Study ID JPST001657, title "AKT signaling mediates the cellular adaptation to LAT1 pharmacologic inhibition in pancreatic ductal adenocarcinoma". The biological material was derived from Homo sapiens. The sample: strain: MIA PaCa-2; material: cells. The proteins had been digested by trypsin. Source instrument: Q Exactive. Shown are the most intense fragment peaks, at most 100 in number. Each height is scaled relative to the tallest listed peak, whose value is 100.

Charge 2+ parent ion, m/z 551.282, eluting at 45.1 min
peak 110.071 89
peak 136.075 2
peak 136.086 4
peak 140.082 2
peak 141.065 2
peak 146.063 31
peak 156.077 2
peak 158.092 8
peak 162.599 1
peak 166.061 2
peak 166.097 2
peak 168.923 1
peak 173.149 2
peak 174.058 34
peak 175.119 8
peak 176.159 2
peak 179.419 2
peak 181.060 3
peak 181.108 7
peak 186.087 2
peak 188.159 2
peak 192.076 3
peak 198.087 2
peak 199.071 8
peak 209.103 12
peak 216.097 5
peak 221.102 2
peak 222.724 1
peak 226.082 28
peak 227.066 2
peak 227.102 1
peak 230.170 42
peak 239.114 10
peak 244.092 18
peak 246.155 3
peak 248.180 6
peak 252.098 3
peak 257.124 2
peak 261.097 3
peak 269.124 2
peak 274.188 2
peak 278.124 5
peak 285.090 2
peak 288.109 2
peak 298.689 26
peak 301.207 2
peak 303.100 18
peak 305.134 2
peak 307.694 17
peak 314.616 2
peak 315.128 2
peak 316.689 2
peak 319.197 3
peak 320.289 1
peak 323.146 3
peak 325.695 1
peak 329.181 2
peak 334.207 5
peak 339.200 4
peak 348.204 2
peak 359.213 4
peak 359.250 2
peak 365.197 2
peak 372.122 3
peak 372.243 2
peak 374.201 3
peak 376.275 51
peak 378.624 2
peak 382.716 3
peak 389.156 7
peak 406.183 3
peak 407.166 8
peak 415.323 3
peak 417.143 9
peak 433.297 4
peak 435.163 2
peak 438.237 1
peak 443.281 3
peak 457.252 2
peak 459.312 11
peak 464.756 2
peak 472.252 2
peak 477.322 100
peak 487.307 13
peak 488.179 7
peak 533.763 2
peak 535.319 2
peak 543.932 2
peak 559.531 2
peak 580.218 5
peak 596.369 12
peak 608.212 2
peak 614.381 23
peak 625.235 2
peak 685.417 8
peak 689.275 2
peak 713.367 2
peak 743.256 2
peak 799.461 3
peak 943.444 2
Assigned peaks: 376.275 -> y1, 477.322 -> y2, 614.381 -> y3, 685.417 -> y4, 799.461 -> y5, 464.756 -> y6++, 174.058 -> b1, 303.100 -> b2, 417.143 -> b3, 488.179 -> b4, 625.235 -> b5, 359.250 -> y1-NH3, 459.312 -> y2-H2O, 596.369 -> y3-H2O, 334.207 -> y4-H2O++, 285.090 -> b2-H2O, 608.212 -> b5-NH3, 146.063 -> a1, 158.092 -> int NA-CO, 181.108 -> int AH-CO, 186.087 -> int NA, 209.103 -> int AH, 216.097 -> int EN-CO, 221.102 -> int HT-H2O, 226.082 -> int EN-H2O, 239.114 -> int HT, 244.092 -> int EN, 315.128 -> int ENA, 323.146 -> int NAH, 110.071 -> imm H, 230.170 -> cleaved tag
Proposed peptide: (ac)-MENAHTK(tmt) (99%)
PTMs: acetylation on the N-terminus and a TMT 6/10/11-plex tag on K7
Elemental formula: C43[13C]4H77N12[15N]O15S
Monoisotopic mass: 1100.5487 Da
Explained intensity: 71%
Bonds covered: 6 of 6
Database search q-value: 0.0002
Protein: Sarcoplasmic/endoplasmic reticulum calcium ATPase 2 (ATP2A2, P16615)
Protein positions: 1-7
Neutral mass: 1100.549 Da
Residues the ladder does not order: none